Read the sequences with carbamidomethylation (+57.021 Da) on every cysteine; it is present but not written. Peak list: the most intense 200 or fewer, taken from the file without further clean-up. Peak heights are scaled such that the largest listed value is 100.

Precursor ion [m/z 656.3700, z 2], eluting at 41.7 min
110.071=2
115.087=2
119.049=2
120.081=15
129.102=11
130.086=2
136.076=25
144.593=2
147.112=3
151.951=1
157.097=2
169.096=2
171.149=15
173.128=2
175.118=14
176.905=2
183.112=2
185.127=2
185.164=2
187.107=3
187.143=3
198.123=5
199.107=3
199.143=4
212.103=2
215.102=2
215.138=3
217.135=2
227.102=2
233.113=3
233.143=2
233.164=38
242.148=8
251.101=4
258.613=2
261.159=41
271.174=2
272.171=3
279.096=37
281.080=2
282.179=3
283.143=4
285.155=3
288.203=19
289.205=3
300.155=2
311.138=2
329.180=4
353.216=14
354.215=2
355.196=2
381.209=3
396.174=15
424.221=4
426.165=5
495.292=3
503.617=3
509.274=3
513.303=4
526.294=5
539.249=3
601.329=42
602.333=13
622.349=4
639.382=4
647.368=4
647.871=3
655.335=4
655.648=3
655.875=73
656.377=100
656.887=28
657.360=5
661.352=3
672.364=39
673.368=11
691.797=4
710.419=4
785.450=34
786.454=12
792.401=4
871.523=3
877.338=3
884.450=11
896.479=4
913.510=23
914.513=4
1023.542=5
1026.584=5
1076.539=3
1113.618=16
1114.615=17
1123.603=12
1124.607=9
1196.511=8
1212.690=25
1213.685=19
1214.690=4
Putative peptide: [Acetyl]-GVSLQLAPSELR (90%)
Modified residues: acetylation on the N-terminus
Chemical formula: C57H98N16O19
Monoisotopic mass: 1310.7194 Da
Error: +4.6 ppm
Intensity explained: 34%
Cleavages seen: 9 of 11
Protein match: Zinc transporter ZIP4 (SLC39A4, Q6P5W5)
Species: Homo sapiens
Order taken from the database: P8-E10
Ion assignments: y1 at 175.118 | b2 at 199.107 | y2-NH3 at 271.174 | internal LAP at 282.179 | y2 at 288.203 | y2 iso1 at 289.205 | internal SLQ at 329.180 | b4-H2O at 381.209 | b5-H2O at 509.274 | y5 at 601.329 | y5 iso1 at 602.333 | b6-H2O at 622.349 | y6 at 672.364 | y6 iso1 at 673.368 | y7 at 785.450 | y7 iso1 at 786.454 | y8-NH3 at 896.479 | y8 at 913.510 | y8 iso1 at 914.513 | y9 at 1026.584 | y10 at 1113.618 | y10 iso1 at 1114.615 | y11 at 1212.690 | y11 iso1 at 1213.685 | y11 iso2 at 1214.690

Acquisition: Species sampled: Homo sapiens. Fragmented by HCD.